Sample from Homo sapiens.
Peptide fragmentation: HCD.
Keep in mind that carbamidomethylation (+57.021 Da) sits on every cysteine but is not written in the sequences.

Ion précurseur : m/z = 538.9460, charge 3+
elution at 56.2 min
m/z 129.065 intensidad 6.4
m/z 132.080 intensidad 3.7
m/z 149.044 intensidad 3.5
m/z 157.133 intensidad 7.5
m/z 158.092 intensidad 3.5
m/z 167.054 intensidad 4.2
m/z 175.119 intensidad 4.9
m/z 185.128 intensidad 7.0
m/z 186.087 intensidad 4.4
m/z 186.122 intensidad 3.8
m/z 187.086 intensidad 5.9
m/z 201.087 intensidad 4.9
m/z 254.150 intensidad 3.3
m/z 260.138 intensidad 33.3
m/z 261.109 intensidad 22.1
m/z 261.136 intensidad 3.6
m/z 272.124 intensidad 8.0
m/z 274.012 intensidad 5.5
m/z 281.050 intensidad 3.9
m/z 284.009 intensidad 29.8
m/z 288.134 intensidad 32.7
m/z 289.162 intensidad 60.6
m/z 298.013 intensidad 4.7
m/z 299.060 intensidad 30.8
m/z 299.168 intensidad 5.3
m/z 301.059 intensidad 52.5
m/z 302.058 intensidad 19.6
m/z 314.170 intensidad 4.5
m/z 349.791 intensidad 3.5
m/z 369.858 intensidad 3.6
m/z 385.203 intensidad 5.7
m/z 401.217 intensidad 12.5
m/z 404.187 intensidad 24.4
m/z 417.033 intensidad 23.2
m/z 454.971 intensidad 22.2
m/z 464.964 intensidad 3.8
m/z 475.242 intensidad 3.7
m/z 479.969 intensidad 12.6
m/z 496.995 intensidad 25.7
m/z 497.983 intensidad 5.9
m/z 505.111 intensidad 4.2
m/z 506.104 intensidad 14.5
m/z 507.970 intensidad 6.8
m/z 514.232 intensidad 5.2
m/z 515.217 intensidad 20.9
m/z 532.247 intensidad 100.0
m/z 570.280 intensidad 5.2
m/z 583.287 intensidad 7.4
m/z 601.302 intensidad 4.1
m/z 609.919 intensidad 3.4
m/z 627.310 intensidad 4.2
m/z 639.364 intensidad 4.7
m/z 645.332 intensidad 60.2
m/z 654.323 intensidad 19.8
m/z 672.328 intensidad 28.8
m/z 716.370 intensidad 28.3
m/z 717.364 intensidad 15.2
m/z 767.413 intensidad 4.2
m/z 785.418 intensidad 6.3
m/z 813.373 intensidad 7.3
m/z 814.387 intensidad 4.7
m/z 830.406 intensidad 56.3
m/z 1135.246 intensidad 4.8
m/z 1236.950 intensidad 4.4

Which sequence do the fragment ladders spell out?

The precursor at m/z 538.9460, charge 3+, has a neutral mass of 1613.816 Da.

y ions in order from the C-terminus, measured from water plus a proton (19.018):
y1 175.119: +156.101 = R
y2 289.162: +114.043 = N
y3 404.187: +115.025 = D
y4 532.247: +128.060 = Q
y5 645.332: +113.085 = L/I
y6 716.370: +71.038 = A
y7 830.406: +114.036 = N
Delta mass, final y ion to intact peptide (MH+): 784.42 = residues left unassigned

From the N-terminus, the b series, with one proton (1.007) as its origin:
b2 288.134: +287.127 = a gap consistent with M + R, or T + W
b3 401.217: +113.083 = L/I
b5 601.302: +200.085 = a gap consistent with A + E
b6 672.328: +71.026 = A
b7 785.418: +113.090 = L/I

That gives [287.127]L[200.085]ALNALQDNR; these steps do not settle the rest. L stands for leucine or isoleucine, which have the same mass.

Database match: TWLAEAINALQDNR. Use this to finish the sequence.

287.127 Da is TW, whose residues add up to 287.127.
200.085 Da is AE, whose residues add up to 200.080.
Its calculated mass is 1613.816 Da, and the precursor gives 1613.816.

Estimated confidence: firm, 99%
Labelled peaks: 175.12 is y1 +R, 289.16 is y2 +N, 404.19 is y3 +D, 532.25 is y4 +Q, 645.33 is y5 +L, 716.37 is y6 +A, 830.41 is y7 +N, 288.13 is b2 +TW, 401.22 is b3 +L, 601.30 is b5 +AE, 672.33 is b6 +A, 785.42 is b7 +I, 158.09 is y1-NH3, 514.23 is y4-H2O, 515.22 is y4-NH3, 627.31 is y5-H2O, 813.37 is y7-NH3, 583.29 is b5-H2O, 654.32 is b6-H2O, 767.41 is b7-H2O, 260.14 is a2, 157.13 is int. LA-CO, 185.13 is int. LA, 186.09 is int. NA, 201.09 is int. AE, 272.12 is int. AEA, 299.17 is int. AIN, 314.17 is int. LAE